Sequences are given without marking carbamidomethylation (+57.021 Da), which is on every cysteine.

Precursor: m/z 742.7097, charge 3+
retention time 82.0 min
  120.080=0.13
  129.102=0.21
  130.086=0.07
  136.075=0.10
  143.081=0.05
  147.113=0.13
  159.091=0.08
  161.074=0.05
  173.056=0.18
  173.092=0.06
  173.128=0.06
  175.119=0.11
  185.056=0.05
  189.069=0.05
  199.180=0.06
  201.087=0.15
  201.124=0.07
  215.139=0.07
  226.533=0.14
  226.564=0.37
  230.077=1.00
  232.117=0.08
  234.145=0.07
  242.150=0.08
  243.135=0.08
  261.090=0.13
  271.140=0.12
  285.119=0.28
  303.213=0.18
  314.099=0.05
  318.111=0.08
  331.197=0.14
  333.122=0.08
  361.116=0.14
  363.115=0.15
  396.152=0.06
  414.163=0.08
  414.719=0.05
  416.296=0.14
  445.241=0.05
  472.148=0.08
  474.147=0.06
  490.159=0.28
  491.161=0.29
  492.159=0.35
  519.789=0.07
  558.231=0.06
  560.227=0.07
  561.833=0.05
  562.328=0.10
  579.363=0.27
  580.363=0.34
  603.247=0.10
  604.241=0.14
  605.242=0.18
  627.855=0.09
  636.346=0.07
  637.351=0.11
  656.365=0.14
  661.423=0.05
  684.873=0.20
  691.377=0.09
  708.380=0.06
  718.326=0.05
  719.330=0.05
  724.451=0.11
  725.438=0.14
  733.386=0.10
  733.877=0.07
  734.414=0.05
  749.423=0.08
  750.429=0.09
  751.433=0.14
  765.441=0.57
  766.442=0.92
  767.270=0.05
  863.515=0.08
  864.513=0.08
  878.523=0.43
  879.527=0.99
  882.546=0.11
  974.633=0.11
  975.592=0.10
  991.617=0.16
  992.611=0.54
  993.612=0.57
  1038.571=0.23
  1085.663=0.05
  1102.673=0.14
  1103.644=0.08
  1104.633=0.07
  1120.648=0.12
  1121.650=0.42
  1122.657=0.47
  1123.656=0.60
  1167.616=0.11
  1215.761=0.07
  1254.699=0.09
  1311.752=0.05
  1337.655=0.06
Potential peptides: {"EALQNNEFLEPLHFVNPSK": "90%"}
Modified residues: none
Formula: C101H152N26O31
Calculated mass: 2225.1117 Da
Explained intensity: 9%
Bond coverage: 9 of 18
Source protein: NADPH-dependent FMN reductase (Ferpe_0622, H9UB58)
Observed mass: 2225.107 Da
Residues whose order the peaks leave open: E1-A2, L3-L9, P11-L12, F14-V15
Peak assignments:
- imm F, 120.080
- y1-H2O+, 129.102
- y1-NH3+, 130.086
- y1+, 147.113
- a2+, 173.092
- b2+, 201.087
- y2+, 234.145
- y3+, 331.197
- y7++, 414.719
- y4+, 445.241
- y9++, 519.789
- y6+, 691.377
- y9+, 1038.571
- y10+, 1167.616

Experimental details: organism=Fervidobacterium pennivorans DSM 9078. The sample: strain: DSM 9078; genome: CP003260. Enzyme: trypsin. Measured on Orbitrap Exploris 480.